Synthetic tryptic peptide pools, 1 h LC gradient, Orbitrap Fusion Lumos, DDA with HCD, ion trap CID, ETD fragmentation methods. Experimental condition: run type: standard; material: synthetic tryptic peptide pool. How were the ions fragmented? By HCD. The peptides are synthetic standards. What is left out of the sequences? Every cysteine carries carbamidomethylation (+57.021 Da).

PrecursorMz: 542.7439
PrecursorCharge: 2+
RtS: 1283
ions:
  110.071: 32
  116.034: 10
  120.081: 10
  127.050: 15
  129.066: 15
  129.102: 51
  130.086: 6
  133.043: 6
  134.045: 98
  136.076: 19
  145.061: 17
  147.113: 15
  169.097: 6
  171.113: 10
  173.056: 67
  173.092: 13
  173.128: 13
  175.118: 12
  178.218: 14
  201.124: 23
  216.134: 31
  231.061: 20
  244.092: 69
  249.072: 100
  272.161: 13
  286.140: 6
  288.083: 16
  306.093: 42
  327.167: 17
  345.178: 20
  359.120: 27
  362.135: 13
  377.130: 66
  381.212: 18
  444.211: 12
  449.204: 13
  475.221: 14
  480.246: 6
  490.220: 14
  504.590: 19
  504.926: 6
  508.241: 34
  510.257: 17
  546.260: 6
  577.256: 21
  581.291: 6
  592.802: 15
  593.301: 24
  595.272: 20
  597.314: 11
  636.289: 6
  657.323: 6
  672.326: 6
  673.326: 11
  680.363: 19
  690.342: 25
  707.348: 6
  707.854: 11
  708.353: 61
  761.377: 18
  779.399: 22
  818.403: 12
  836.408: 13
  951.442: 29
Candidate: SKEYSIAGDD
Conf.: near certain
Elemental formula: C45H69N11O20
Theoretical neutral mass: 1083.4720 Da
Mass error: +1.1 ppm
Share of listed intensity explained: 69%
Backbone bonds with an ion: 8 of 9
Order not fixed by the main ion series: S1-K2
Marked peaks: y1 = 134.05; y2 = 249.07; y3 = 306.09; y4 = 377.13; y5 = 490.22; b2 = 216.13; b3 = 345.18; b4 = 508.24; b5 = 595.27; b6 = 708.35; b7 = 779.40; b8 = 836.41; b9 = 951.44; y1-18 = 116.03; y2-18 = 231.06; y3-18 = 288.08; y4-18 = 359.12; b3-18 = 327.17; b6-18 = 690.34; b7-18 = 761.38; b8-18 = 818.40; a4 = 480.25; a6 = 680.36; int(AG) = 129.07; int(GD-28) = 145.06; int(GD) = 173.06; int(SI-28) = 173.13; int(SI) = 201.12; int(AGD) = 244.09; int(SIA) = 272.16; imm. Y = 136.08